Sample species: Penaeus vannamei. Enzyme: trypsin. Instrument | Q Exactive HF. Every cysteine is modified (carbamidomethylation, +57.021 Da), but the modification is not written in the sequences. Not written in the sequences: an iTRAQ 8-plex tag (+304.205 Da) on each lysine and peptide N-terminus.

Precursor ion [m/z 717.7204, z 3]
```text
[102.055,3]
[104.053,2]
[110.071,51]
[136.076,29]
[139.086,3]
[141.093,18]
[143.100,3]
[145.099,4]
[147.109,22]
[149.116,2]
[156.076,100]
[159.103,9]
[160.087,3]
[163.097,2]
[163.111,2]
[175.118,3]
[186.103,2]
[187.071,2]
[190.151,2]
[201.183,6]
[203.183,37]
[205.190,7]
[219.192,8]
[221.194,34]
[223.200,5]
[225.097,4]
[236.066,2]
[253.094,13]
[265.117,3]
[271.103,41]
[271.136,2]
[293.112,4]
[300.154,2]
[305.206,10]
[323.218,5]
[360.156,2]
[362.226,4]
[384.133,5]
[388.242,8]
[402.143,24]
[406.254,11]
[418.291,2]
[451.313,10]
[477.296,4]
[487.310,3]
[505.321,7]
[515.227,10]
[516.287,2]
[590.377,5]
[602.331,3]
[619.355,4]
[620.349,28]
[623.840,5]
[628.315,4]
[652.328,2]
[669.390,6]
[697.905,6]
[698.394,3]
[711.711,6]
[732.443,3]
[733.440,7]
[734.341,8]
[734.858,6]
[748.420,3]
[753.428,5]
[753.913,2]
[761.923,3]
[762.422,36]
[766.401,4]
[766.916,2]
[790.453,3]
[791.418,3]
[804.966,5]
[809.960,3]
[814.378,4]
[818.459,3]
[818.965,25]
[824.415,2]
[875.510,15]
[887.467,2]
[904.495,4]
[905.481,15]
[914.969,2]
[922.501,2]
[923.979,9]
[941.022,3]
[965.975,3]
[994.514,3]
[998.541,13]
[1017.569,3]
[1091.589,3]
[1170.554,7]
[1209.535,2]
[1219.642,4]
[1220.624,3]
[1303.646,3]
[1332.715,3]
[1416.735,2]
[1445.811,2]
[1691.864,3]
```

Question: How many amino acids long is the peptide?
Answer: Number of residues: 14.

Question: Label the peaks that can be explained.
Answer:
Imm-E: 102.055
Imm-M: 104.053
Imm-H: 110.071
y1: 156.076
internal-GE: 187.071
y2-H2O: 253.094
y2: 271.103
internal-GEI: 300.154
internal-IMD: 360.156
y3-H2O: 384.133
y3: 402.143
b1: 406.254
b2-H2O: 487.310
b2: 505.321
y4: 515.227
b3-H2O: 602.331
b3: 620.349
y8²⁺: 623.840
y5: 628.315
b7²⁺: 669.390
b8²⁺: 697.905
prec-H2O³⁺: 711.711
b4: 733.440
b9-H2O²⁺: 753.428
b9-NH3²⁺: 753.913
b9²⁺: 762.422
y11²⁺: 766.401
b5: 790.453
b10-H2O²⁺: 809.960
y7: 814.378
b10²⁺: 818.965
b11²⁺: 875.510
b6-H2O: 887.467
b6: 905.481
b12²⁺: 941.022
b13²⁺: 998.541

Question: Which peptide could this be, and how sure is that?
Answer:
  TVDLGDKGEIIMDH | 99%

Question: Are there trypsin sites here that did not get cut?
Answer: Missed cleavages: 1; C-terminal to K7.